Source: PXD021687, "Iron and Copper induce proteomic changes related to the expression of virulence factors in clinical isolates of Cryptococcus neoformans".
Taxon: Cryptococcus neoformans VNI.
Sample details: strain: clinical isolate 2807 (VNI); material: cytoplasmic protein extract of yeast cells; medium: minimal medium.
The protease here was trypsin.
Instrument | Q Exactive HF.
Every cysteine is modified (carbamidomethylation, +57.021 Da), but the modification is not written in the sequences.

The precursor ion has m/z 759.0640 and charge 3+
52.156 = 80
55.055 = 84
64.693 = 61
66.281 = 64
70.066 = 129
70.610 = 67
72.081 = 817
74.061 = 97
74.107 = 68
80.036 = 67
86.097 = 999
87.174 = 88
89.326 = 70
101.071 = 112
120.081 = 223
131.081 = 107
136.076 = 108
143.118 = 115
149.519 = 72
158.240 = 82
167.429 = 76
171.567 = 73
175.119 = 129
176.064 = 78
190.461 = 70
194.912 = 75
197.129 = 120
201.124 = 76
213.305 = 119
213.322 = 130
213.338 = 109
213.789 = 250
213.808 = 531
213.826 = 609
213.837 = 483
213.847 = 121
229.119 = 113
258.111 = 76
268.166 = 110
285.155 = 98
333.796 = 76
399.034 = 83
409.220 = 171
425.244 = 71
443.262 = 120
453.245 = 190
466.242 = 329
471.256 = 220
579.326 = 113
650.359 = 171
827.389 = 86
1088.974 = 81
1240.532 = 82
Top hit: VGQSVPVIDGVSAAVDMAIGYAR (90%)
Modifications: none
Elemental formula: C99H163N27O32S
Precursor mass error: +1.0 ppm
Bonds covered: 7 of 22
Protein: Uncharacterized protein (CNAG_01161, J9VQW3)
Measured neutral mass: 2274.170 Da
Residues whose order the peaks leave open: V1-Q3, S4-V5, P6-M17, Y21-A22
Explained peaks: y(1) 175.12 | y(3) 409.22 | y(4) 466.24 | y(5) 579.33 | y(6) 650.36 | b(3) 285.16 | b(5) 471.26 | b(5)-18 453.25 | a(5) 443.26 | immonium P 70.07 | immonium V 72.08 | immonium L/I 86.10 | immonium Q 101.07 | immonium Y 136.08